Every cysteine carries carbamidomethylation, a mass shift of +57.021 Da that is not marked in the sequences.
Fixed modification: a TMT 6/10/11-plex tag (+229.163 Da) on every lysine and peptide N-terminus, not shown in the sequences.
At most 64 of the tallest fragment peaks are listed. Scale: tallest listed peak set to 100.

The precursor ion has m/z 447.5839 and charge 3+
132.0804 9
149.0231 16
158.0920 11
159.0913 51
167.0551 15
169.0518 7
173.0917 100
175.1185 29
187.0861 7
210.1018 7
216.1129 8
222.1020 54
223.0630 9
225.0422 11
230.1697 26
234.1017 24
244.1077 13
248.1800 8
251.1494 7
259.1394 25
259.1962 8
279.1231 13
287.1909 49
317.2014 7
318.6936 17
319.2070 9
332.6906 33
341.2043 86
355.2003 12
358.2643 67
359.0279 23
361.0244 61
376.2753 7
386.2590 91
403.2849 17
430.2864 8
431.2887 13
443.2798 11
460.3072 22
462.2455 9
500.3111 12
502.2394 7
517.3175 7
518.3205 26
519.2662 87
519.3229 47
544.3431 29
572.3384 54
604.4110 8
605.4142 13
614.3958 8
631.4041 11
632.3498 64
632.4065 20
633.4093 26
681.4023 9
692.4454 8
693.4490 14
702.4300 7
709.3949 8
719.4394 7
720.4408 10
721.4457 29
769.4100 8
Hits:
* GVWHLGWTR | 99%
Molecular formula: C61[13C]4H94N17[15N]O13
Calculated mass: 1339.7352 Da
Share of listed intensity explained: 44%
Bonds covered: 7 of 8
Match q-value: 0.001
Protein: Interferon-induced helicase C domain-containing protein 1 (IFIH1, Q9BYX4)
Position in protein: 69-77
Neutral mass: 1339.730 Da
Order not fixed by the main ion series: W7-T8
Fragment annotation:
* 158.0920 = y1-NH3
* 159.0913 = imm W
* 175.1185 = y1
* 216.1129 = internal-GW-CO
* 230.1697 = tag ion
* 244.1077 = internal-GW
* 251.1494 = internal-HL
* 259.1394 = y2-NH3
* 259.1962 = a1
* 287.1909 = b1
* 355.2003 = b4^2
* 358.2643 = a2
* 386.2590 = b2
* 462.2455 = y3
* 502.2394 = y4-NH3
* 519.2662 = y4
* 544.3431 = a3
* 572.3384 = b3
* 632.3498 = y5
* 681.4023 = a4
* 709.3949 = b4
* 769.4100 = y6

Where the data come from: The sample under study is from Homo sapiens. Sample details: material: lung tissue; clinical group: never-smoker lung adenocarcinoma without EGFR or ALK alteration; extract: tryptic peptides, high-pH reversed-phase fraction, global proteome; fraction: 24. The peptides result from digestion with trypsin. Data were collected with HCD fragmentation on Q Exactive.